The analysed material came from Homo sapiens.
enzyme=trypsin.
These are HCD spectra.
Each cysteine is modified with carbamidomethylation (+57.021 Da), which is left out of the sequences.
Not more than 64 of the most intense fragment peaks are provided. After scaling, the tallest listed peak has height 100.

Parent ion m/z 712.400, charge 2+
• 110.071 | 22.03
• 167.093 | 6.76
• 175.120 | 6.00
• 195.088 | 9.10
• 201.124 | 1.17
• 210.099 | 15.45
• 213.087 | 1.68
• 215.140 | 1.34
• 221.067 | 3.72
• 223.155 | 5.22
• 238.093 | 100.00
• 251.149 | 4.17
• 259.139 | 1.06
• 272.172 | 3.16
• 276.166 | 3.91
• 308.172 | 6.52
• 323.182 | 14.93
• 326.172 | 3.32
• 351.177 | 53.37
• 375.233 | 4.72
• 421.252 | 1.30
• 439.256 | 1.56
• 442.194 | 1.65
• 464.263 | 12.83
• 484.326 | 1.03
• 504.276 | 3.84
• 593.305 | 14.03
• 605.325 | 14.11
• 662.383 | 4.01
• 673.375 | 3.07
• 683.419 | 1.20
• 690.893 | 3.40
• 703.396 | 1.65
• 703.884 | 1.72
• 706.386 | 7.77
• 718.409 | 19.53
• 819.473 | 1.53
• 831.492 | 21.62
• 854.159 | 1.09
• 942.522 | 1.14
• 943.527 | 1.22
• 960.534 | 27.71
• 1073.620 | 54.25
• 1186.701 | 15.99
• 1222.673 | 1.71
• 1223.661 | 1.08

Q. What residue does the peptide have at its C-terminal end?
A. R, that is, arginine.

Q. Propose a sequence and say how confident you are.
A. (carb)-GHILELLTEVTR
Estimated confidence: 0.99

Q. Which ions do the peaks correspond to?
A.
| m/z | ion |
|---|---|
| 110.071 | immonium H |
| 175.120 | y1 |
| 201.124 | int VT |
| 210.099 | a2 |
| 215.140 | int LT |
| 223.155 | int HI-CO |
| 238.093 | b2 |
| 251.149 | int HI |
| 259.139 | y2-NH3 |
| 276.166 | y2 |
| 323.182 | a3 |
| 351.177 | b3 |
| 375.233 | y3 |
| 464.263 | b4 |
| 504.276 | y4 |
| 593.305 | b5 |
| 605.325 | y5 |
| 662.383 | y11 2+ |
| 703.396 | parent-H2O 2+ |
| 703.884 | parent-NH3 2+ |
| 706.386 | b6 |
| 718.409 | y6 |
| 819.473 | b7 |
| 831.492 | y7 |
| 942.522 | y8-H2O |
| 943.527 | y8-H2O iso1 |
| 960.534 | y8 |
| 1073.620 | y9 |
| 1186.701 | y10 |

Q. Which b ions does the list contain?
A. b2, b3, b4, b5, b6 and b7.

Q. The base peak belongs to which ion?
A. m/z 238.093 is b2: the first 2 residues (GH), charge 1+.

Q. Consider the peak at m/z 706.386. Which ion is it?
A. m/z 706.386 = b6; the first 6 residues (GHILEL), charge 1+.

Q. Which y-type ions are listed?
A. y1, y2, y3, y4, y5, y6, y7, y8, y9, y10 and y11.